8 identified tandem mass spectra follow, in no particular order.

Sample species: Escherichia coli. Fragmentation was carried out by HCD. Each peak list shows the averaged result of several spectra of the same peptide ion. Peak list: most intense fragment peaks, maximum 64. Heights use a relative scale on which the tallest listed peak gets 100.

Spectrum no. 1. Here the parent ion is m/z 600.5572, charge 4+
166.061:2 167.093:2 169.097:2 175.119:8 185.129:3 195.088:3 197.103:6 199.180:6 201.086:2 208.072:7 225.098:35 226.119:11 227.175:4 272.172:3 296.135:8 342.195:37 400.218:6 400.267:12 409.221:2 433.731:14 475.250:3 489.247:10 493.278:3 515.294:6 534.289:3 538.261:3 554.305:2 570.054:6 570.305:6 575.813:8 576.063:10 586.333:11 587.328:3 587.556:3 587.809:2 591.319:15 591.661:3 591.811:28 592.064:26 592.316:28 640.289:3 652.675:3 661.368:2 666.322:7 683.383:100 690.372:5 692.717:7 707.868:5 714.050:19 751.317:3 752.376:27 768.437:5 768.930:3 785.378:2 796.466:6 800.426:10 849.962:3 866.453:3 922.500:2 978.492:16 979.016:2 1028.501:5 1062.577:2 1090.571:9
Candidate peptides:
#1 ADM[Oxidation]HRILEHVC[Carbamidomethyl]PQIPADKPR, probability 85%
Identified fragments: 175.119 = y1+; 272.172 = y2+; 342.195 = y6++; 400.267 = y3+; 493.278 = int. ILEH; 515.294 = y4+; 586.333 = y5+; 587.328 = y5+ 13C; 683.383 = y6+; 796.466 = y7+

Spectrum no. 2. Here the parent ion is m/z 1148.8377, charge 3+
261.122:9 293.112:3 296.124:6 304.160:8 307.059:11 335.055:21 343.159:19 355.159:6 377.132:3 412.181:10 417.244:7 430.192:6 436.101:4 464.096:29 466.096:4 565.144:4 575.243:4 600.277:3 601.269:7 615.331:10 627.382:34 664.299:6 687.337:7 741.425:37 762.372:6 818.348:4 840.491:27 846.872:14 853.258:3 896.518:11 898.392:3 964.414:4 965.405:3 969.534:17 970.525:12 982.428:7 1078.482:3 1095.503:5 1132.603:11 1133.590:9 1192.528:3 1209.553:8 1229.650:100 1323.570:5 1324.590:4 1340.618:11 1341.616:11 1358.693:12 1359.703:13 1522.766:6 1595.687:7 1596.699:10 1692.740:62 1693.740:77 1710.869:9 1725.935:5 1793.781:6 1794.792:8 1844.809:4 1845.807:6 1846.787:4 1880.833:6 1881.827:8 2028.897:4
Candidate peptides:
#1 NDLSYAGNFLNMMFSTPC[Phospho]EPYEVNPILER, probability 99%
Identified fragments: 261.122 = int. PY; 293.112 = int. YE; 304.160 = y2+; 343.159 = b3+; 377.132 = int. NMM; 412.181 = b4-H2O+; 417.244 = y3+; 430.192 = b4+; 575.243 = b5-H2O+; 615.331 = y10++; 627.382 = y5+; 664.299 = b6+; 741.425 = y6+; 840.491 = y7+; 964.414 = b9-H2O+; 965.405 = b9-NH3+; 969.534 = y8+; 970.525 = y8+ 13C; 982.428 = b9+; 1078.482 = b10-NH3+; 1095.503 = b10+; 1132.603 = y9+; 1133.590 = y9+ 13C; 1192.528 = b11-NH3+; 1209.553 = b11+; 1229.650 = y10+; 1323.570 = b12-NH3+; 1324.590 = b12-NH3+ 13C; 1358.693 = y11+; 1359.703 = y11+ 13C

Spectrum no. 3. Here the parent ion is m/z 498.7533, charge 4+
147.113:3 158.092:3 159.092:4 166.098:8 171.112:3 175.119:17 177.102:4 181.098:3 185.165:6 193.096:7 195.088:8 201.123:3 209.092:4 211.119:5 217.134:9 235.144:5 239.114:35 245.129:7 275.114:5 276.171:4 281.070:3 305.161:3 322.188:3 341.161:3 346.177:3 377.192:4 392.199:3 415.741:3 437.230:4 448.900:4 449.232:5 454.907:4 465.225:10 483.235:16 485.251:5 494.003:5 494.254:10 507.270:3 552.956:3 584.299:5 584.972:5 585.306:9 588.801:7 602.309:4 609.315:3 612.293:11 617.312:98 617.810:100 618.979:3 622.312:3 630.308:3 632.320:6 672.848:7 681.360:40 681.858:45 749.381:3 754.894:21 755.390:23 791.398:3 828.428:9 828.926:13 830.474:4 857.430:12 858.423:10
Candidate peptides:
#1 HTPFF[Deamidated]KGYRPQFYFR, probability 99%
Identified fragments: 158.092 = y1-NH3+; 175.119 = y1+; 211.119 = a2+; 217.134 = int. PF-CO; 239.114 = b2+; 245.129 = int. PF; 305.161 = y2-NH3+; 322.188 = y2+; 346.177 = int. TPF; 377.192 = int. GYR; 465.225 = b4-H2O+; 483.235 = b4+; 485.251 = y3+; 494.254 = prec-H2O++++; 507.270 = y7++; 585.306 = y13+++; 588.801 = y8++; 617.312 = y9++; 617.810 = y9++ 13C; 618.979 = y14+++; 632.320 = y4+; 672.848 = y10-NH3++; 681.360 = y10++; 681.858 = y10++ 13C; 755.390 = y11++; 828.926 = y12++; 857.430 = y6+; 858.423 = y6+ 13C

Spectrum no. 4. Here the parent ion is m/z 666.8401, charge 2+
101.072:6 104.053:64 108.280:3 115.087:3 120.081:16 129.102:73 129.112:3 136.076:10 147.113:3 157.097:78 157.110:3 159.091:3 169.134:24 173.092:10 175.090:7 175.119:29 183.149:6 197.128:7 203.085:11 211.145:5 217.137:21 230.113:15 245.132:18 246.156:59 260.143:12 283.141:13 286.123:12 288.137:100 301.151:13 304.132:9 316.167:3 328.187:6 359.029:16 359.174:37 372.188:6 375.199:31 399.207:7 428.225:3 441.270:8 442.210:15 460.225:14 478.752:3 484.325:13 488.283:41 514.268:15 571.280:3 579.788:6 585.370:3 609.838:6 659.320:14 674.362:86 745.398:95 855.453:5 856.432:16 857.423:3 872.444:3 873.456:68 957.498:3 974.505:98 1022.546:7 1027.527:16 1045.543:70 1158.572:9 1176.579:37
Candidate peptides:
#1 [Carbamyl]-LMATQAWLEAR, probability 99%
Identified fragments: 101.072 = imm Q; 104.053 = imm M; 129.102 = a1+; 129.112 = imm R; 157.097 = b1+; 157.110 = y1-H2O+; 159.091 = imm W; 173.092 = int. AT; 175.090 = int. MA-CO; 175.119 = y1+; 203.085 = int. MA; 230.113 = int. TQ; 246.156 = y2+; 260.143 = a2+; 283.141 = int. ATQ-H2O; 286.123 = int. MAT-H2O; 288.137 = b2+; 301.151 = int. ATQ; 304.132 = int. MAT; 359.174 = b3+; 372.188 = int. ATQA; 375.199 = y3+; 428.225 = y7-H2O++; 442.210 = b4-H2O+; 460.225 = b4+; 478.752 = y8-H2O++; 488.283 = y4+; 514.268 = y9-H2O++; 579.788 = y10-H2O++; 659.320 = b6+; 674.362 = y5+; 745.398 = y6+; 855.453 = y7-H2O+; 856.432 = y7-NH3+; 857.423 = y7-NH3+ 13C; 873.456 = y7+; 974.505 = y8+; 1027.527 = y9-H2O+; 1045.543 = y9+; 1176.579 = y10+

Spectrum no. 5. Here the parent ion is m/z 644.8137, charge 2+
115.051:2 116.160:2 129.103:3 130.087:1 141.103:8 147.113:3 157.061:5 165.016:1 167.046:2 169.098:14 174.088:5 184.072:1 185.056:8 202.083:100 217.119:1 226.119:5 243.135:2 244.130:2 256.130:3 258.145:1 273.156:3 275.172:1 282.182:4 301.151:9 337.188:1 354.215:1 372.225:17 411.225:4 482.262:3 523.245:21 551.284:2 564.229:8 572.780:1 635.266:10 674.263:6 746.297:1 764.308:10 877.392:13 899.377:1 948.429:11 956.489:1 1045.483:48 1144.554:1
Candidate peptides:
#1 SNVPALEAC[Dioxidation]PQK, probability 90%
Identified fragments: 129.103 = y1-H2O+; 130.087 = y1-NH3+; 141.103 = int. PA-CO; 147.113 = y1+; 169.098 = int. PA; 174.088 = a2+; 184.072 = b2-H2O+; 185.056 = b2-NH3+; 202.083 = b2+; 226.119 = int. PQ; 243.135 = int. LE; 258.145 = y2-NH3+; 273.156 = a3+; 275.172 = y2+; 282.182 = int. PAL; 301.151 = b3+; 354.215 = y3-H2O+; 372.225 = y3+; 411.225 = int. PALE; 482.262 = int. PALEA

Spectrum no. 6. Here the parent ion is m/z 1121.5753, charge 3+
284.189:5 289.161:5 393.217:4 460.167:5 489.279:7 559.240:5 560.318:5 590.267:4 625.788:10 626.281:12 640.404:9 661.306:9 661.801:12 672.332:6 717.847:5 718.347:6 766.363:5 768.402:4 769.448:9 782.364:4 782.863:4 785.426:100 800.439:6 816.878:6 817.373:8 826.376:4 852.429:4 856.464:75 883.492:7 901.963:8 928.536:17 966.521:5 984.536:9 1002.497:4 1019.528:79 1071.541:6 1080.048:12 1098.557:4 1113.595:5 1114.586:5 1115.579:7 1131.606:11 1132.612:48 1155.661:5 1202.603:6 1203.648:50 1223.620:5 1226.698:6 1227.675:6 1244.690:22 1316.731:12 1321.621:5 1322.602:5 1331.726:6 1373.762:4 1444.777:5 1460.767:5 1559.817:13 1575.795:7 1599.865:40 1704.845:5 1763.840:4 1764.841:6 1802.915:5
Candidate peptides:
#1 DLIK[Carboxymethyl]IENTFLSEDQVDQLALYAPQATVNR, probability 90%
Identified fragments: 289.161 = y2+; 393.217 = y7++; 460.167 = int. SEDQ; 489.279 = y4+; 560.318 = y5+; 768.402 = y7-NH3+; 785.426 = y7+; 856.464 = y8+; 1002.497 = y9-NH3+; 1019.528 = y9+; 1071.541 = b18-H2O++; 1114.586 = b9-H2O+; 1115.579 = prec-H2O+++; 1203.648 = y11+; 1316.731 = y12+; 1559.817 = y14+; 1704.845 = b14+

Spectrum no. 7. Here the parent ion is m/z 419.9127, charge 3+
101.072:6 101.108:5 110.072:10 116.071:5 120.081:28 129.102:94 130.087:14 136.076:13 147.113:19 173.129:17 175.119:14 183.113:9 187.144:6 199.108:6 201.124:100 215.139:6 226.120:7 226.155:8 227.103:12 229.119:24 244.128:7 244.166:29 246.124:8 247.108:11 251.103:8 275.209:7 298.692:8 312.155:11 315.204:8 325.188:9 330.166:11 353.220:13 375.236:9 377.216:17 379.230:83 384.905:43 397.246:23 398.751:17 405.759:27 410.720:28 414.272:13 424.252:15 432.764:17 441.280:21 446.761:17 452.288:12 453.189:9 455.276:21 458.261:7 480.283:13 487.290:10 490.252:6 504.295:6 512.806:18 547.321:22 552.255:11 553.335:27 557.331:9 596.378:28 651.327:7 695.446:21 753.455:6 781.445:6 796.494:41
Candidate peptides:
#1 KDITVVM[Carbamidomethyl]VAPK, probability 99%
Identified fragments: 101.108 = a1+; 129.102 = y1-H2O+; 130.087 = y1-NH3+; 147.113 = y1+; 226.120 = b2-H2O+; 226.155 = y2-H2O+; 227.103 = b2-NH3+; 244.128 = b2+; 244.166 = y2+; 315.204 = y3+; 377.216 = y10+++; 397.246 = y4-NH3+; 414.272 = y4+; 458.261 = b4+; 557.331 = b5+

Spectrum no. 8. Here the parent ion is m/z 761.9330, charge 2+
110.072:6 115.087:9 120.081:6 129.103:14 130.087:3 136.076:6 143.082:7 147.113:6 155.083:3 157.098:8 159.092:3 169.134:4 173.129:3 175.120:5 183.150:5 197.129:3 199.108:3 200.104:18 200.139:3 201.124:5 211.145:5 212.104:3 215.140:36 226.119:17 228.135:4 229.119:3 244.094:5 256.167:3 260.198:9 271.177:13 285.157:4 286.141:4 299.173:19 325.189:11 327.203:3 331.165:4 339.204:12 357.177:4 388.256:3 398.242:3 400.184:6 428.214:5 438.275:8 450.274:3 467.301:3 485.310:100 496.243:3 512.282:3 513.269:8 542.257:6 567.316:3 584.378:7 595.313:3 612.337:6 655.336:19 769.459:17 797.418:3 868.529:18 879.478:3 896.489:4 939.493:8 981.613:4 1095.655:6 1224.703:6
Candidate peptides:
#1 [Carbamyl]-VGVENLVNAVPQLK, probability 99%
Identified fragments: 115.087 = a1+; 129.103 = y1-H2O+; 130.087 = y1-NH3+; 143.082 = b1+; 147.113 = y1+; 157.098 = int. GV; 169.134 = int. VP-CO; 197.129 = int. VP; 200.104 = b2+; 200.139 = int. NL-CO; 201.124 = int. VE-CO; 226.119 = int. PQ; 228.135 = int. NL; 229.119 = int. VE; 244.094 = int. EN; 260.198 = y2+; 271.177 = a3+; 285.157 = int. VNA; 286.141 = int. GVE; 299.173 = b3+; 325.189 = int. VPQ; 327.203 = int. NLV; 339.204 = int. PQL; 357.177 = int. ENL; 388.256 = y3+; 398.242 = int. LVNA; 400.184 = int. GVEN; 428.214 = b4+; 438.275 = int. VPQL; 467.301 = y4-H2O+; 485.310 = y4+; 542.257 = b5+; 584.378 = y5+; 769.459 = y7+; 868.529 = y8+; 939.493 = b9+; 981.613 = y9+; 1095.655 = y10+; 1224.703 = y11+